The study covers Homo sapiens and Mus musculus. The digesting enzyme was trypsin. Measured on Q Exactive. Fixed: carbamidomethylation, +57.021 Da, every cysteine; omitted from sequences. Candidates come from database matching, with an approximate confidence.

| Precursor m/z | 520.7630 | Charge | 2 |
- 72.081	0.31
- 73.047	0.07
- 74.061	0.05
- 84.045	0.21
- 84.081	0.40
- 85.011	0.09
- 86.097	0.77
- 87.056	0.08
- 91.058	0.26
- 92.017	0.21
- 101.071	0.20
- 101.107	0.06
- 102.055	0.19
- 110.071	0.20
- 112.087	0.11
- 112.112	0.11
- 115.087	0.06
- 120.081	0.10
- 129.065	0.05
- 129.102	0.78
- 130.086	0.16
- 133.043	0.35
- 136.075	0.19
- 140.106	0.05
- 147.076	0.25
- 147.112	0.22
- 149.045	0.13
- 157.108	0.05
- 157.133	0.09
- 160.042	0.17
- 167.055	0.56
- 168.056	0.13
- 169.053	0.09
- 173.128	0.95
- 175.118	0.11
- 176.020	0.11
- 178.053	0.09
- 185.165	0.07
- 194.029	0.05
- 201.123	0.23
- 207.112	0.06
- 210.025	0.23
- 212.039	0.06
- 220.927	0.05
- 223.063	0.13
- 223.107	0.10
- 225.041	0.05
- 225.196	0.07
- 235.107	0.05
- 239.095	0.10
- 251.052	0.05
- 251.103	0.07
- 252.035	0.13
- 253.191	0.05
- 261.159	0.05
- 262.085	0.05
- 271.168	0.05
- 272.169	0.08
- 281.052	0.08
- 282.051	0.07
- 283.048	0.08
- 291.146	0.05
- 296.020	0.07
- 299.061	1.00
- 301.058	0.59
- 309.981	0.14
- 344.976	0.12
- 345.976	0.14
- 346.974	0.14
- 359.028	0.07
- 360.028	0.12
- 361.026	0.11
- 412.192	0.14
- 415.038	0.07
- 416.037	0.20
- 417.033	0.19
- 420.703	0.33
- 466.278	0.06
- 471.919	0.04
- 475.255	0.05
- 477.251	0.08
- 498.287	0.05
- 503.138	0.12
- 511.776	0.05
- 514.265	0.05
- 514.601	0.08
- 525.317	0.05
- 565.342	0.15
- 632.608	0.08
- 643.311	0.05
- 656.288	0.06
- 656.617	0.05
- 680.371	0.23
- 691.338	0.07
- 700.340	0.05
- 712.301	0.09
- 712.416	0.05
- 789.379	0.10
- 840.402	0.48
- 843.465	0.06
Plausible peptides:
1. SLCDVYRK, 0.99
Modifications: only the fixed ones; Formula: C44H73N13O14S; Calculated mass: 1039.5121 Da; Cleavages seen: 6 of 7; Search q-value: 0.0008; Neutral mass: 1039.511 Da; Residues whose order the peaks leave open: Y6-R7
Assigned peaks:
mz,ion
72.08,imm. V
84.08,imm. K-NH3
86.10,imm. L/I
101.11,imm. K
112.09,imm. R-NH3
129.10,y(1)-H2O
130.09,y(1)-NH3
133.04,imm. C(cam)
136.08,imm. Y
147.11,y(1)
173.13,a(2)
201.12,b(2)
412.19,y(6)-NH3(2+)
420.70,y(6)(2+)
466.28,y(3)
477.25,y(7)(2+)
565.34,y(4)
680.37,y(5)
840.40,y(6)